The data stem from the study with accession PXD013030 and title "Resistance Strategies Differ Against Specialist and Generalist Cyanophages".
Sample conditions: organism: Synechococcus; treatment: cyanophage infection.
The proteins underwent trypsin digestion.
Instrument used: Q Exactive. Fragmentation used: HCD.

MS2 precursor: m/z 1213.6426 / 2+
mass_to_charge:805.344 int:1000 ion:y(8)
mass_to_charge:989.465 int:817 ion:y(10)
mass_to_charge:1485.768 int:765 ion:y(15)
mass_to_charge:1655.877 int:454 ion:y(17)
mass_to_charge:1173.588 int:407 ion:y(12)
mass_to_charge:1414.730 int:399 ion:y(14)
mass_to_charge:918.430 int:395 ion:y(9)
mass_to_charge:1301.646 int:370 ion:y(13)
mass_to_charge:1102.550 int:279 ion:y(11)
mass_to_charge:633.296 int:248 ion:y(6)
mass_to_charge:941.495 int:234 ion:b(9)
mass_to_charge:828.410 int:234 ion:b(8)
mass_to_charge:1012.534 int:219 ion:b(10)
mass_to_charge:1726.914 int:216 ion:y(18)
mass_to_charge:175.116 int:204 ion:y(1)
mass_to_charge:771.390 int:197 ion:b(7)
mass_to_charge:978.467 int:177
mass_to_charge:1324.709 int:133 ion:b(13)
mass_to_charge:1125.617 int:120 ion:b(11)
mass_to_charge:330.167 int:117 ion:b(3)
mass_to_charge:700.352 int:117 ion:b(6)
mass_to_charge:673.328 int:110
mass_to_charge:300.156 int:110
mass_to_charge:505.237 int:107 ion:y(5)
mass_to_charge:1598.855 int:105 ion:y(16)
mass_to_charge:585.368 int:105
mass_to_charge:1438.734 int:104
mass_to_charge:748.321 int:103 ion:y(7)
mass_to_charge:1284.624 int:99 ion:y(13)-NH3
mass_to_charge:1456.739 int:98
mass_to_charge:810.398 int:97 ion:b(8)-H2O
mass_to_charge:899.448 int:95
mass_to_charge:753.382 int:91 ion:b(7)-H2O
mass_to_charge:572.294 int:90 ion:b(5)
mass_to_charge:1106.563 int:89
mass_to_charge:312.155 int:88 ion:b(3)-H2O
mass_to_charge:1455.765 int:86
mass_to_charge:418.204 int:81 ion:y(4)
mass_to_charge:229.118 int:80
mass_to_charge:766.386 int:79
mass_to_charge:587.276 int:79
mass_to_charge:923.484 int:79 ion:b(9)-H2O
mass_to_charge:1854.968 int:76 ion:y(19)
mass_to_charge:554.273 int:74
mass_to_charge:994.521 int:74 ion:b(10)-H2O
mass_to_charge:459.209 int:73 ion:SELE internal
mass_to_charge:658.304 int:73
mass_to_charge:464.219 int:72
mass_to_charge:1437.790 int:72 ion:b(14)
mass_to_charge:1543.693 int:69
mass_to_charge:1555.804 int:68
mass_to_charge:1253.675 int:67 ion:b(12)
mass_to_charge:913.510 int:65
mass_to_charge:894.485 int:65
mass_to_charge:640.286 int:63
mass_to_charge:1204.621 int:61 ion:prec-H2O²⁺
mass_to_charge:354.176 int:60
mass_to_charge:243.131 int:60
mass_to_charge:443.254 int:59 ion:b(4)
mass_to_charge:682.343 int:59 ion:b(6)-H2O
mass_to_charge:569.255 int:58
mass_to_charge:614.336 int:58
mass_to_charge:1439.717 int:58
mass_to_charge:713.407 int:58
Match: LSELEQAGIALQAIAIGDQSGADR (90%)
Elemental formula: C102H172N30O38 | Theoretical neutral mass: 2425.2449 Da | Matched intensity: 80% | Order not fixed by the main ion series: L1-E3, G21-D23